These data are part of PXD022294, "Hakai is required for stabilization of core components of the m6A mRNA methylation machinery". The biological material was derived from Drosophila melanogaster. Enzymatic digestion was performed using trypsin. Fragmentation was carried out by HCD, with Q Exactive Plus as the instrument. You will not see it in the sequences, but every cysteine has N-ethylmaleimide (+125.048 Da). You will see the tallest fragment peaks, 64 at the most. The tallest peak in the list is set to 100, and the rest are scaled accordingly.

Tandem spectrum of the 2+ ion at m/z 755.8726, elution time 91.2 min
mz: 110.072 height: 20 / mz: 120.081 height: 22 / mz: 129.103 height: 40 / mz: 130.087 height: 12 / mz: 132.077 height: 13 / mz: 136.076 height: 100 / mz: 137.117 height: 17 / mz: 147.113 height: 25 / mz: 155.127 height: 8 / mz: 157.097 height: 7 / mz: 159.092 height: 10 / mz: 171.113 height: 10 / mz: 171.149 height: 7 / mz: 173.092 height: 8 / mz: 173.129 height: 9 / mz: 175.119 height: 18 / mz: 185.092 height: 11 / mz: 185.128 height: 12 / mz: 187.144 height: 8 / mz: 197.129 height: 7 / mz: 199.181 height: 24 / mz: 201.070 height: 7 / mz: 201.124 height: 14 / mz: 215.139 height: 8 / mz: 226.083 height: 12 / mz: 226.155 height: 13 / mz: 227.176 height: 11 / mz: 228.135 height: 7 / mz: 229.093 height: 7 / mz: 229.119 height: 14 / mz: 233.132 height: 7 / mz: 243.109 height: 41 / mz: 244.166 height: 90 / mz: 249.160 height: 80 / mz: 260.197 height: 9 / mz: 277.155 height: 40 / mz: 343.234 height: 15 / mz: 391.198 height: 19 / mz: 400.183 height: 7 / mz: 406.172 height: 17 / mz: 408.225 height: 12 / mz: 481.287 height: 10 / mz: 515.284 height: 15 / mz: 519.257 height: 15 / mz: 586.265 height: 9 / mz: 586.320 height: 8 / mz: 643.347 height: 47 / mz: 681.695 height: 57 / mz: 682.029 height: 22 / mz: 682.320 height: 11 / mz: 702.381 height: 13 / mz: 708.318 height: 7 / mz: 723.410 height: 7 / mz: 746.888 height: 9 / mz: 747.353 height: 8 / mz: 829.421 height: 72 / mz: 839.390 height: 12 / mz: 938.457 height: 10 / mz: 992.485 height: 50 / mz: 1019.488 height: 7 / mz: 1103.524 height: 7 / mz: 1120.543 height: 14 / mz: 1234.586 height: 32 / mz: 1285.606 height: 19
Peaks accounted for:
y1 147.11
y2 244.17
y3 343.23
y5 515.28
y6 586.32
y7 643.35
y8 829.42
y9 992.49
y10 1120.54
y11 1234.59
b2 277.16
b3 391.20
b4 519.26
b5 682.32
y1-H2O 129.10
y1-NH3 130.09
y2-H2O 226.16
y10-NH3 1103.52
a2 249.16
prec-NH3^2+ 747.35
int(VP) 197.13
int(LN) 228.14
int(NQ) 243.11
int(NQY) 406.17
imm(Y) 136.08
imm(W) 159.09
First choice: YLNQYWGAGDVPK (99%)
Mods: none
Elemental formula: C71H99N17O20
Theoretical neutral mass: 1509.7252 Da
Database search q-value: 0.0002